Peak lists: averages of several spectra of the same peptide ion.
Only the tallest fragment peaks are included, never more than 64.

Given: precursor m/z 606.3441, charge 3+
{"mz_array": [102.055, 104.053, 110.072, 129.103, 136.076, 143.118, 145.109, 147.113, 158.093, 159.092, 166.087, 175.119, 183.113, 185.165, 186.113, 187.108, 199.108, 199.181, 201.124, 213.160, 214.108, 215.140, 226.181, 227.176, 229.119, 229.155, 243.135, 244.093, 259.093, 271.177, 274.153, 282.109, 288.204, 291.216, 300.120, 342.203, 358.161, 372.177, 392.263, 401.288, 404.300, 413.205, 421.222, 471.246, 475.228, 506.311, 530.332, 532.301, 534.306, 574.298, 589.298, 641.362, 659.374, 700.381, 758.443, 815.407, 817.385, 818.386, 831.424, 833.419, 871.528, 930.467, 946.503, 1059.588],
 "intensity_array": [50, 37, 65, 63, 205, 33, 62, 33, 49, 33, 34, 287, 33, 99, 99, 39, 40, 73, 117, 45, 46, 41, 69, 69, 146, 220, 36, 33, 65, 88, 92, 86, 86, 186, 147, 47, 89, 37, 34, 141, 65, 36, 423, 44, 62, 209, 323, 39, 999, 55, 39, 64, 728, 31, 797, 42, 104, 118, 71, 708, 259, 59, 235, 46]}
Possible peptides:
1. (itraq4)-EFIPSDLLVEEILR	99%
Elemental formula: C81[13C]3H137N18[15N]O25; Monoisotopic mass: 1816.0104 Da; Intensity explained: 78%
Fragment annotation:
102.055	Imm-E
145.109	intact tag
158.093	y1-NH3
175.119	y1
185.165	int. LV-CO
199.181	int. LL-CO
201.124	int. DL-CO
213.160	int. LV
215.140	int. EI-CO
227.176	int. LL
229.119	int. DL
243.135	int. EI
259.093	int. EE
271.177	y2-NH3
274.153	b1
282.109	int. PSD-H2O
288.204	y2
300.120	int. PSD
342.203	int. DLL
358.161	int. VEE
372.177	int. EEI
401.288	y3
413.205	int. IPSD
421.222	b2
471.246	int. LVEE
506.311	a3
530.332	y4
534.306	b3
641.362	y5-H2O
659.374	y5
700.381	b5-H2O
758.443	y6
815.407	b6-H2O
833.419	b6
871.528	y7
946.503	b7
1059.588	b8

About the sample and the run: Sample species: Plasmodium falciparum. Fragmentation by HCD.